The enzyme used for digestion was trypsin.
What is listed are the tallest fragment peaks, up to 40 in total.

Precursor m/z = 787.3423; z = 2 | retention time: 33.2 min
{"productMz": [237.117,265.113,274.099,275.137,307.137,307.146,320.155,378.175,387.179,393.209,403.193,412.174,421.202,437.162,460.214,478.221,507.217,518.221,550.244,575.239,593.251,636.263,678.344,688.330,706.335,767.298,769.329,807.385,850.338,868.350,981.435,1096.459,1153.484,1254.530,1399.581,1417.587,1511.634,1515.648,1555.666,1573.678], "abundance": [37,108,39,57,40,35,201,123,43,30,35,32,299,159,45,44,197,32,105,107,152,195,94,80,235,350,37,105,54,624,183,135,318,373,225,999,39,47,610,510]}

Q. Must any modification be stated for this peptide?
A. Yes, list carbamidomethylation on C13.

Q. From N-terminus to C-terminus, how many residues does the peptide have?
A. Residue count: 14.

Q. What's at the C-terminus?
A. It is lysine (K).

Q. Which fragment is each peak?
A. {"y(2)": 307.146, "y(3)": 378.175, "y(4)": 507.217, "y(5)": 636.263, "y(6)": 767.298, "y(7)": 868.350, "y(8)": 981.435, "y(9)": 1096.459, "y(10)": 1153.484, "y(11)": 1254.530, "y(12)": 1417.587, "b(3)": 320.155, "b(4)": 421.202, "b(5)": 478.221, "b(6)": 593.251, "b(7)": 706.335, "b(8)": 807.385, "y(7)-H2O": 850.338, "y(12)-H2O": 1399.581, "b(4)-H2O": 403.193, "b(5)-H2O": 460.214, "b(6)-H2O": 575.239, "b(7)-H2O": 688.330, "a(4)": 393.209, "a(7)": 678.344, "precursor": 1573.678, "int. YTGD": 437.162}

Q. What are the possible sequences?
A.
1. GVYTGDITMEEAC(cam)K, 99%

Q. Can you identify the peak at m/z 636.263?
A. Identity of m/z 636.263: y(5) - the last 5 residues (EEACK), charge 1+.